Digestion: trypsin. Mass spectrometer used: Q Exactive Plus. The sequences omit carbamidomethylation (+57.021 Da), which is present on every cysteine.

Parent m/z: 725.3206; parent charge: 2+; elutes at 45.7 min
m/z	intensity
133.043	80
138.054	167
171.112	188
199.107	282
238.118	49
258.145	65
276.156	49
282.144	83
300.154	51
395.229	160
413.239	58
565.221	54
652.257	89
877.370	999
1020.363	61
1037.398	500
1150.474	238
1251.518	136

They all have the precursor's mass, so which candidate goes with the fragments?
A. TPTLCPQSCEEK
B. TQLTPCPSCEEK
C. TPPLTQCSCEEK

The peptide is TPTLCPQSCEEK (A).

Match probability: 99%
Peaks accounted for: y7 = 877.370 | y8 = 1037.398 | b2 = 199.107 | y9 = 1150.474 | a2 = 171.112 | b4-H2O = 395.229 | y10 = 1251.518 | y5 = 652.257 | b3-H2O = 282.144 | Imm-C(cam) = 133.043 | y2-H2O = 258.145 | y8-NH3 = 1020.363 | b4 = 413.239 | y4 = 565.221 | b3 = 300.154 | y2 = 276.156